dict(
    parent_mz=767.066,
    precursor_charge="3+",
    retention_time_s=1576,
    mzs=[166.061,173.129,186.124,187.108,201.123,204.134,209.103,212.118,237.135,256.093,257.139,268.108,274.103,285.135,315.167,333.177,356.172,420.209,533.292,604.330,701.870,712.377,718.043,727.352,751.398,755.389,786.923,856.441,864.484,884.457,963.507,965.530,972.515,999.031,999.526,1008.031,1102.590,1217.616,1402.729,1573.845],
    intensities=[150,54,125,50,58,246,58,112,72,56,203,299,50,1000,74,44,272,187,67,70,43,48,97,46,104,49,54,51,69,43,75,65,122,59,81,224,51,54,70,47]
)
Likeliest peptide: FHAGTNVGIGKDHTLFALSEGK, probability 99%
PTMs: none
Backbone bonds with an ion: 15 of 21
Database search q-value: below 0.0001
Organism: Aliivibrio salmonicida
Order taken from the database: G4-V7, G8-I9, G10-K11, G21-K22
Peak annotations:
| m/z | ion |
|---|---|
| 204.134 | y(2) |
| 333.177 | y(3) |
| 420.209 | y(4) |
| 533.292 | y(5) |
| 604.330 | y(6) |
| 751.398 | y(7) |
| 864.484 | y(8) |
| 965.530 | y(9) |
| 1102.590 | y(10) |
| 1217.616 | y(11) |
| 1402.729 | y(13) |
| 701.870 | y(13)++ |
| 786.923 | y(15)++ |
| 972.515 | y(19)++ |
| 1008.031 | y(20)++ |
| 718.043 | y(21)+++ |
| 285.135 | b(2) |
| 356.172 | b(3) |
| 727.352 | b(7) |
| 186.124 | y(2)-H2O |
| 187.108 | y(2)-NH3 |
| 315.167 | y(3)-H2O |
| 963.507 | y(19)-H2O++ |
| 999.031 | y(20)-H2O++ |
| 999.526 | y(20)-NH3++ |
| 257.139 | a(2) |
| 173.129 | internal LS-CO |
| 201.123 | internal LS |
| 209.103 | internal HA |
| 256.093 | internal SEG-H2O |
| 274.103 | internal SEG |

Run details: The material is from Aliivibrio salmonicida LFI1238. The sample: strain: LFI1238; medium: minimal medium with 1% beta-chitin as sole carbon source; time: mid-exponential phase. The digesting enzyme was trypsin. MS instrument: Q Exactive | fragmentation: HCD.